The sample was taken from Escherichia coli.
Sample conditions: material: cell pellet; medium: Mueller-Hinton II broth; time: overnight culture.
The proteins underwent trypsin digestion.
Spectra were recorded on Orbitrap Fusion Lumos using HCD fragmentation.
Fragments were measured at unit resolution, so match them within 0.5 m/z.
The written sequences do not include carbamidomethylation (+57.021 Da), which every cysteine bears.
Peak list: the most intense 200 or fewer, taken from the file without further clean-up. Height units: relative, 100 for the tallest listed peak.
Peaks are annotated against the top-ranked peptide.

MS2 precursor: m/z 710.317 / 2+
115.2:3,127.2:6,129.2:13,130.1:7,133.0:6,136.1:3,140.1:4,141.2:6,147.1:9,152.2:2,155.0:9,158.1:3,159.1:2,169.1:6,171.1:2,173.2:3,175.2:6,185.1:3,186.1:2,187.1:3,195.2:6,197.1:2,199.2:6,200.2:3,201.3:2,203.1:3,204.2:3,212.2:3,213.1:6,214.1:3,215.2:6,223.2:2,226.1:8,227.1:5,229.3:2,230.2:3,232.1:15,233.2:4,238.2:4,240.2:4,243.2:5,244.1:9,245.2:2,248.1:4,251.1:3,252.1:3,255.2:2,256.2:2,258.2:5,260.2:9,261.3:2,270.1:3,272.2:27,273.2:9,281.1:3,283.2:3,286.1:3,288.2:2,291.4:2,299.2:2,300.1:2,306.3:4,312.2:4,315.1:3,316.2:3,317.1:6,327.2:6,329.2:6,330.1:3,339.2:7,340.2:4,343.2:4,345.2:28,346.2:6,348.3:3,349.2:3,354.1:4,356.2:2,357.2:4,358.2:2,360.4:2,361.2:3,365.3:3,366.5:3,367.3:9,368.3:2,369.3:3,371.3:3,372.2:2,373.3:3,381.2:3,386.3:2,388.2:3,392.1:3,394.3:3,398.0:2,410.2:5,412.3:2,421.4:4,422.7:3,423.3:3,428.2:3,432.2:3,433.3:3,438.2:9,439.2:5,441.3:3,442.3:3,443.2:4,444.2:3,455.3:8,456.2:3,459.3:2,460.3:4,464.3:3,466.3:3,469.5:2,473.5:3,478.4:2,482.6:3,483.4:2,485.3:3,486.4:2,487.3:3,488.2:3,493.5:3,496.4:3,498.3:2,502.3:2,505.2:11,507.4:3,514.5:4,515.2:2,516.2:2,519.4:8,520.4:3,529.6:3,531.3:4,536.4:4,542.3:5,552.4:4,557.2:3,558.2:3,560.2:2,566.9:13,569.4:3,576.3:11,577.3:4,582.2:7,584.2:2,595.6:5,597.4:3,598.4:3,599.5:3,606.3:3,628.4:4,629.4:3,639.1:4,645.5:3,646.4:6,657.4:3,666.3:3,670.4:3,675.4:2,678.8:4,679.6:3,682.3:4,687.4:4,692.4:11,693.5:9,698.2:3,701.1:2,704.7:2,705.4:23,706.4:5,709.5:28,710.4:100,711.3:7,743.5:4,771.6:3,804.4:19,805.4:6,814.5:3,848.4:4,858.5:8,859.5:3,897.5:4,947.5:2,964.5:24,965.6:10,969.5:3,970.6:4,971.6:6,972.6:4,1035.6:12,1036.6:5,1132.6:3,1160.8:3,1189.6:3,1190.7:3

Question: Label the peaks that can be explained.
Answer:
* 345.2 = y3
* 964.5 = y8
* 705.4 = y6
* 804.4 = y7
* 129.2 = y1-H2O
* 566.9 = y10^2
* 1035.6 = y9
* 576.3 = y5
* 505.2 = y4
* 965.6 = y8 isotope
* 438.2 = b5-H2O
* 367.3 = b4-H2O
* 260.2 = a3
* 147.1 = y1
* 805.4 = y7 isotope
* 213.1 = b2-H2O
* 1036.6 = y9 isotope
* 706.4 = y6 isotope
* 248.1 = y2
* 577.3 = y5 isotope
* 1132.6 = y10
* 1189.6 = y11
* 270.1 = b3-H2O
* 428.2 = a5
* 456.2 = b5
* 1190.7 = y11 isotope
* 368.3 = b4-H2O isotope
* 288.2 = b3

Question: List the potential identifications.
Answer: ETGPACVEACPTK (99%)

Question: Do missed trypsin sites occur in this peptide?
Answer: None were missed.

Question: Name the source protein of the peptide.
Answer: Putative electron transport protein YsaA (ysaA, P56256), residues 125 to 137.

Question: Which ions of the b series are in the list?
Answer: b3 and b5.